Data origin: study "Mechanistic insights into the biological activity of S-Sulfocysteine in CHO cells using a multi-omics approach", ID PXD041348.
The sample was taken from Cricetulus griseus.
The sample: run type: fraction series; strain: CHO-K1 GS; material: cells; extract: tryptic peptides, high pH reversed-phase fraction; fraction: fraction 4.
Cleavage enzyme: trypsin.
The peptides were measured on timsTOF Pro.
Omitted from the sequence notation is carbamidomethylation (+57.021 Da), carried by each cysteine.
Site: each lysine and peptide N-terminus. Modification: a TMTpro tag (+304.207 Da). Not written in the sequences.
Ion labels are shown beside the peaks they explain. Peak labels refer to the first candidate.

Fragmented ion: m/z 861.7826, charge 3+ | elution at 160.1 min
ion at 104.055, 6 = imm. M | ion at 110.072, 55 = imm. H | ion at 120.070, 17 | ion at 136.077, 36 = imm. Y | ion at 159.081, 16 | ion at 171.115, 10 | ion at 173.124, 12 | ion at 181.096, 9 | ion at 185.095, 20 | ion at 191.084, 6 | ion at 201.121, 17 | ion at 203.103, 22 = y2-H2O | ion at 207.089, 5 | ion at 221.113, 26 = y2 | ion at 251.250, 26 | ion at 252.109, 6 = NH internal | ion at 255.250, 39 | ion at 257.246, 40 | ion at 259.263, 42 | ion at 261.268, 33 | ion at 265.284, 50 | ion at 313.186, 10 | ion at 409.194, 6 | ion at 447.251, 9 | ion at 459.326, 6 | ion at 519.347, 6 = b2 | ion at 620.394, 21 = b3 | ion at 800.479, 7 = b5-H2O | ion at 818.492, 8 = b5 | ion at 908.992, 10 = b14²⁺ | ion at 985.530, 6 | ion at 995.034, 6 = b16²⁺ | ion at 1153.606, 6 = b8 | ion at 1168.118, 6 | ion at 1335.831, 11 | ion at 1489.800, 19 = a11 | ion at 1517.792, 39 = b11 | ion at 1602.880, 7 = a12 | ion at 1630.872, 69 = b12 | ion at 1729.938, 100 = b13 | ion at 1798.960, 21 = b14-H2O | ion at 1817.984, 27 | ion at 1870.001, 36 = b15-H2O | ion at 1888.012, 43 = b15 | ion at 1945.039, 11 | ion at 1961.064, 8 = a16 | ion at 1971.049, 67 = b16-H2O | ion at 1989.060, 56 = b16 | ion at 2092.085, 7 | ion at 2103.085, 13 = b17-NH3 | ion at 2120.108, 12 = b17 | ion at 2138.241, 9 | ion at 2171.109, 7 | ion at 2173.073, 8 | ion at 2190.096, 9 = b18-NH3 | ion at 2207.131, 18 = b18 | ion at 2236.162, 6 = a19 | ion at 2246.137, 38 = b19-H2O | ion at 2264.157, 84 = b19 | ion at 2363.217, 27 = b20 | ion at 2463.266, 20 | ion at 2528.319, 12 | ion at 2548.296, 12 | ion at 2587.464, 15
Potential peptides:
1. LTTPTYGDLNHLVSATMSGVTT, 0.99
PTMs: only the fixed ones | Molecular formula: C106[13C]7H184N26[15N]2O38S | Calculated monoisotopic mass: 2582.3223 Da | Precursor error: +1.4 ppm | Explained intensity: 63% | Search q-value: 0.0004 | Observed mass: 2582.326 Da | Peptide ends: one end was not made by the enzyme